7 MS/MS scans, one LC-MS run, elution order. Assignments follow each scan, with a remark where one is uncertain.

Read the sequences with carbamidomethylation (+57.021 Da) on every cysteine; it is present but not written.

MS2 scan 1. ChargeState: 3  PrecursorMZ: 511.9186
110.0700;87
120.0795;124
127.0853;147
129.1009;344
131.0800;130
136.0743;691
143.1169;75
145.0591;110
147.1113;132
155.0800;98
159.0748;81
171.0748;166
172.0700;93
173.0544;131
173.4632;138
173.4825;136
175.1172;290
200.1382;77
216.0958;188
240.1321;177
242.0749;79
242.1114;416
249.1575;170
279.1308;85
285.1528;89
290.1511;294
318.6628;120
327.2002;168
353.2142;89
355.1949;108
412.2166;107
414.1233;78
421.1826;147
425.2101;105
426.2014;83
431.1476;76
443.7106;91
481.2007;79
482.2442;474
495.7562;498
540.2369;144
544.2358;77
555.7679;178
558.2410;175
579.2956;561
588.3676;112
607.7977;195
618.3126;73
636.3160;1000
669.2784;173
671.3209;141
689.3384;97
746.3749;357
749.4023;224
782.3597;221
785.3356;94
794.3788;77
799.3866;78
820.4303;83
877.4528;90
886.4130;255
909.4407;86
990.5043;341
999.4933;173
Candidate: DGSNGIP[+15.9949]GAIGPP[+15.9949]GHR (confidence 0.75)
Ions assigned: y6 636.3160, y5 579.2956, y10++ 495.7562, y4 482.2442, internal P[+15.9949]GA 242.1114, y10 990.5043, y5++ 290.1511, y1 175.1172, y7 749.4023, internal P[+15.9949]G 171.0748, internal GP-CO 127.0853, b2 173.0544, y6++ 318.6628, a2 145.0591, internal IP[+15.9949]GA 355.1949, internal P[+15.9949]GAIG 412.2166, internal GP 155.0800, b9 785.3356, internal NG 172.0700, y9 877.4528, internal NGI 285.1528, immonium H 110.0700, y8 820.4303, b3-H2O 242.0749, b5-NH3 414.1233, b6 544.2358, b5 431.1476

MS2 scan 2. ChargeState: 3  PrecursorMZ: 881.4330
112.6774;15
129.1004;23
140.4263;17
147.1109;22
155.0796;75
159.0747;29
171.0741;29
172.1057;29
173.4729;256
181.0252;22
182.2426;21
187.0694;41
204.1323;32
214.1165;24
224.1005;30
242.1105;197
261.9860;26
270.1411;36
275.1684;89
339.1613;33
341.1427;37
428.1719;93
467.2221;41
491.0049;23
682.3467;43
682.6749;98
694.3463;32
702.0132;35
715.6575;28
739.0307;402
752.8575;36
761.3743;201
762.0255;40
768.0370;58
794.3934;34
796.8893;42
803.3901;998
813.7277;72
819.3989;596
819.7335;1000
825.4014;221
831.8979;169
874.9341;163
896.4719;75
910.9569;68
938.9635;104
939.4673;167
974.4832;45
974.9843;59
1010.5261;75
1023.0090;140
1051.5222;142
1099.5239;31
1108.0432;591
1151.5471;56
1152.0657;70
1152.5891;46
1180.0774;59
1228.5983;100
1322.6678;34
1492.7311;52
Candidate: GEPGSP[+15.9949]GPAGAVGAP[+15.9949]GPNGPSGAVGRP[+15.9949]GNR (confidence 0.30)
Ions assigned: y28+++ isotope 819.7335, y28+++ 819.3989, y25++ 1108.0432, y18++ 825.4014, y16++ 761.3743, internal PGS 242.1105, y21++ isotope 939.4673, y19++ 874.9341, y24++ 1051.5222, y23++ 1023.0090, y21++ 938.9635, y28++ 1228.5983, b5 428.1719, y22++ isotope 974.9843, y27++ 1180.0774, y26++ 1151.5471, y22++ 974.4832, y17++ 796.8893, internal P[+15.9949]GPAGA 467.2221, b2 187.0694, b4 341.1427, y16-NH3++ 752.8575, internal P[+15.9949]GPA 339.1613, y25-NH3++ 1099.5239, internal PGS-H2O 224.1005, a2 159.0747

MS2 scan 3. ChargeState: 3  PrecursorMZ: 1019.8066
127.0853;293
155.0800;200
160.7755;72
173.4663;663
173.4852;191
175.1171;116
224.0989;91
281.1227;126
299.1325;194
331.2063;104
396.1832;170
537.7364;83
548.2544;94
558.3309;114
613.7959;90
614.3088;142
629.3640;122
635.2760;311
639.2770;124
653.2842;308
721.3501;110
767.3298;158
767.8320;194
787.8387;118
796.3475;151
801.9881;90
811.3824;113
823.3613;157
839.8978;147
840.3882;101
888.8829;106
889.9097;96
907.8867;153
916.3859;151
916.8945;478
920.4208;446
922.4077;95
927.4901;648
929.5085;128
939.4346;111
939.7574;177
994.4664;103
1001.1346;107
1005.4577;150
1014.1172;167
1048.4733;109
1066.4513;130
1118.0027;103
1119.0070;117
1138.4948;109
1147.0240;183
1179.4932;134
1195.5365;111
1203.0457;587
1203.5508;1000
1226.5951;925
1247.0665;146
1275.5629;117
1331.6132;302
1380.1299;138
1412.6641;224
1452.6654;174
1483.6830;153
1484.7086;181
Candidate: GPSGPP[+15.9949]GSP[+15.9949]GPQGFQGHAGEP[+15.9949]GEP[+15.9949]GQAGAVGVR (confidence 0.35)
Ions assigned: y25++ isotope 1203.5508, y13 1226.5951, y10 927.4901, y25++ 1203.0457, b11 920.4208, b8-H2O 635.2760, b8 653.2842, y28++ 1331.6132, a2 127.0853, y15 1412.6641, b2 155.0800, b4 299.1325, b5 396.1832, parent-NH3+++ 1014.1172, b10 823.3613, y16 1483.6830, b20-NH3++ 907.8867, b20++ 916.3859, y21++ 1005.4577, y29++ 1380.1299, b4-H2O 281.1227, y7 629.3640, b17++ 787.8387, y1 175.1171, y6 558.3309, y30+++ 939.4346, b12 1048.4733, y3 331.2063, y23++ 1118.0027, b7-H2O 548.2544, b3-H2O 224.0989, y13++ 613.7959

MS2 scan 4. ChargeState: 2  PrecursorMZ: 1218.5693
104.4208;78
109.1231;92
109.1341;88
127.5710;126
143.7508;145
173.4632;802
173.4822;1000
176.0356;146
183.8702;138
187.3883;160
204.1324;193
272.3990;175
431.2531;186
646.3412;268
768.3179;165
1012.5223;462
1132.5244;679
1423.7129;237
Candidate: GDP[+15.9949]GPEGAAGSTGPP[+15.9949]GSP[+15.9949]GPVGASGGIGK (confidence 0.30)
Ions assigned: y27++ 1132.5244, y12 1012.5223, y8 646.3412, y17 1423.7129, y2 204.1324, y5 431.2531, b9 768.3179

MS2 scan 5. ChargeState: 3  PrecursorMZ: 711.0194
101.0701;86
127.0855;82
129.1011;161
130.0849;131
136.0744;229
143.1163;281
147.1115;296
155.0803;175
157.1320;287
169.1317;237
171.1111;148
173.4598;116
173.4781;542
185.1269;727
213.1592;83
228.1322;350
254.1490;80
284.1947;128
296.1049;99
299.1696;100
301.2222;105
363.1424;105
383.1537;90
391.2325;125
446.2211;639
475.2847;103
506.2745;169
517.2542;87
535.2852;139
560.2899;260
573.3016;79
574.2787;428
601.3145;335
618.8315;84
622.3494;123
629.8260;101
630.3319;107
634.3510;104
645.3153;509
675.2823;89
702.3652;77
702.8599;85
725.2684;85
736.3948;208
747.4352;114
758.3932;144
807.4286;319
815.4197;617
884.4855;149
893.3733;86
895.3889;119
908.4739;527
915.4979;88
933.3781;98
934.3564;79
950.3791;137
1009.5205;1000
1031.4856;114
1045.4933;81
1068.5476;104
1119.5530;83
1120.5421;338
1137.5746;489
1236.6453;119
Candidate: GLP[+15.9949]GPDGNNGPAGPVGLAGAP[+15.9949]GEK (confidence 0.35)
Ions assigned: y4 446.2211, y9 815.4197, y7 645.3153, y6 574.2787, y1 147.1115, a2 143.1163, y11++ 506.2745, y1-H2O 129.1011, b2 171.1111, y8 758.3932, y1-NH3 130.0849, y14 1236.6453, b10 895.3889, y12 1068.5476, internal GLAG 299.1696, internal P[+15.9949]GPD 383.1537, y5 517.2542, y14++ 618.8315, internal GPV 254.1490

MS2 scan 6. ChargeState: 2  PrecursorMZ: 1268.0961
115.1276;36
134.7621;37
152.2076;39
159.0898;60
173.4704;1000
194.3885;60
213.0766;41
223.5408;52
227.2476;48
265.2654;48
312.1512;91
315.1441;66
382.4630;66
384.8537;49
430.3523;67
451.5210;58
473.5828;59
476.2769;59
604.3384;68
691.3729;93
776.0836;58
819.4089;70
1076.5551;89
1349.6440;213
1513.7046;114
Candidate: VTEWQQSYYGTDSGIQSGATTVR via the M+1 peak (confidence 0.60)
Ions assigned: y14 1349.6440, y7 691.3729, b3-H2O 312.1512, y11 1076.5551, y8 819.4089, y6 604.3384, immonium W 159.0898, y4 476.2769

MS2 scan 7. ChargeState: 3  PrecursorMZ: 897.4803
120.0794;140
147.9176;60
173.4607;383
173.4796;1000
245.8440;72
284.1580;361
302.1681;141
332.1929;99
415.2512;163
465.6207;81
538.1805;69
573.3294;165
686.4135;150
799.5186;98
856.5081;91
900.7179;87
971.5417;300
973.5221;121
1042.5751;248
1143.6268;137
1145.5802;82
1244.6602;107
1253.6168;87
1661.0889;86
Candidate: STLITDGSSPINLFTTAN[+0.9840]GLLGALQGK (confidence 0.90)
Modifications: deamidation on N18 | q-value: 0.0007 | Residues the ladder does not order: S1-L3, T5-T15, N18-L20, G22-L24, Q25-K27
Ions assigned: b3-H2O 284.1580, y10 971.5417, y11 1042.5751, y6 573.3294, b4 415.2512, y7 686.4135, b3 302.1681, immonium F 120.0794, y12 1143.6268, y3 332.1929

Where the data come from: Sample from Labeo rohita. Recorded for this sample: material: intestine tissue; treatment: vehicle (PBS injection); time: 48 hours post infection. The sample was digested using trypsin. Instrument: Orbitrap Fusion; fragmentation: HCD.